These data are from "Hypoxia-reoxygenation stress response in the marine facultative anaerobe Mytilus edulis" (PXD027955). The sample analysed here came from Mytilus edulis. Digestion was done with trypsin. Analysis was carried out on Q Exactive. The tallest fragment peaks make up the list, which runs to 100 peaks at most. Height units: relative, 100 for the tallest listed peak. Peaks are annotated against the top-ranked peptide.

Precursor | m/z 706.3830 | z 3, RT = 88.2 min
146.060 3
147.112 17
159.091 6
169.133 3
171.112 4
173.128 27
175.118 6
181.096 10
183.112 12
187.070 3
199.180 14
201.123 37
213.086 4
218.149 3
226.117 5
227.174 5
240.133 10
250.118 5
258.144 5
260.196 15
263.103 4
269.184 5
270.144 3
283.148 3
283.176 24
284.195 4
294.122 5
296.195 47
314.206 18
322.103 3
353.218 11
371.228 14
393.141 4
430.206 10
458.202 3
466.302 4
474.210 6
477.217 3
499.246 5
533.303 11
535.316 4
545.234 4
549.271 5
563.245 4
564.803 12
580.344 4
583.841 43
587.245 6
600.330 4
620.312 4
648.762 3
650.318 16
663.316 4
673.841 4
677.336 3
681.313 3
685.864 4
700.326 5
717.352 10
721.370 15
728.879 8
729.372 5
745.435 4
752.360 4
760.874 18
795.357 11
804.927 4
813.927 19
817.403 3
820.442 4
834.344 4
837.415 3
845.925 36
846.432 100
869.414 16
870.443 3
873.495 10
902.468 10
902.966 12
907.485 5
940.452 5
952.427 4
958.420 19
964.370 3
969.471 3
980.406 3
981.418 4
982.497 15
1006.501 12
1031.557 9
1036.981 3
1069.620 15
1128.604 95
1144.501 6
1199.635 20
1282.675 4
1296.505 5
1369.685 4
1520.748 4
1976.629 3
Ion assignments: 147.112 y1, 260.196 y2, 549.271 y4, 650.318 y5, 846.432 y7, 1031.557 y9, 1128.604 y10, 564.803 y10 2+, 1199.635 y11, 600.330 y11 2+, 673.841 y12 2+, 717.352 y13 2+, 1520.748 y14, 760.874 y14 2+, 817.403 y15 2+, 845.925 y16 2+, 902.468 y17 2+, 201.123 b2, 314.206 b3, 371.228 y3-H2O, 1282.675 y12-CH4SO, 752.360 y14-NH3 2+, 813.927 y16-CH4SO 2+, 837.415 y16-NH3 2+, 183.112 b2-H2O, 296.195 b3-H2O, 466.302 b5-H2O, 173.128 a2, 171.112 internal LG, 199.180 internal LL-CO, 226.117 internal APG, 227.174 internal LL, 240.133 internal GLS-H2O, 258.144 internal GLS, 283.176 internal PGK, 284.195 internal LLG, 322.103 internal SSM(+15.99), 393.141 internal SSM(+15.99)A, 458.202 internal PVTC(+57.02), 580.344 internal PGKPVT, 587.245 internal PVTC(+57.02)E, 700.326 internal PVTC(+57.02)EI, 902.966 y17 2+ iso1
Top candidate: ISLLGLSSM(+15.99)APGKPVTC(+57.02)EIK (almost certain, 99%)
Formula: C92H161N23O29S2
Theoretical neutral mass: 2116.1272 Da
Precursor error: -0.0 ppm
Intensity explained: 64%
Backbone bonds with an ion: 15 of 19
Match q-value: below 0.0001
From protein: Aconitate hydratase, mitochondrial (MEDL_32490, A0A8S3SJQ9)
Order not fixed by the main ion series: I1-S2, G12-K13, P14-V15, C17-E18